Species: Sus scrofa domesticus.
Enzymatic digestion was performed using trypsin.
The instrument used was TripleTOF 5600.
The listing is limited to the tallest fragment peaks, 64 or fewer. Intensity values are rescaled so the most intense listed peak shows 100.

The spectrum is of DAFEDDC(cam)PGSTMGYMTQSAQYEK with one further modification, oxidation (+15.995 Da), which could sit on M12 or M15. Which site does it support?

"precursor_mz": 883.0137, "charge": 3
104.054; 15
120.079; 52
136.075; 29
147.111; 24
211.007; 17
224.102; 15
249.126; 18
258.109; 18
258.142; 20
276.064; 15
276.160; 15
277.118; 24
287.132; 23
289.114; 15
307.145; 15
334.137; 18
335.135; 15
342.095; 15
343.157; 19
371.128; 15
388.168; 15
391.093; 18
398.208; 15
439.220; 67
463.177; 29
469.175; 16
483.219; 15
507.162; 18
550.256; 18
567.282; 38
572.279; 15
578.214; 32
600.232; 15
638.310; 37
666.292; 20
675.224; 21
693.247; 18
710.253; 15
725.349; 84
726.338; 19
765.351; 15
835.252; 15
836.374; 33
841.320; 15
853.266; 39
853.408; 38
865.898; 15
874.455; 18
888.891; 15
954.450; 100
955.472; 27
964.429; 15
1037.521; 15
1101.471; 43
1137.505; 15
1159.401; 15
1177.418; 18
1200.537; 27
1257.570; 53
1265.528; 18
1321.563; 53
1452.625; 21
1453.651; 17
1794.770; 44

Putting the modification on M15 matches y_9 at 1101.471 and y_11 at 1321.563; putting it on M12 does not. The site turns out to be M15: DAFEDDC(cam)PGSTMGYM(ox)TQSAQYEK.

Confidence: 99%
Interpreted peaks:
104.054: immonium M
120.079: immonium F
136.075: immonium Y
147.111: y_1
258.142: y_2-H2O
276.064: int. DC(cam)
276.160: y_2
277.118: int. FE
334.137: b_3
391.093: int. DDC(cam)
439.220: y_3
463.177: b_4
469.175: int. GYM(ox)T
550.256: y_4-NH3
567.282: y_4
578.214: b_5
638.310: y_5
675.224: b_6-H2O
693.247: b_6
725.349: y_6
835.252: b_7-H2O
836.374: y_7-NH3
853.266: b_7
853.408: y_7
888.891: y_16-H2O(2+)
954.450: y_8
1101.471: y_9
1177.418: b_11-H2O
1257.570: y_11-CH4SO
1321.563: y_11
1452.625: y_12
1794.770: y_16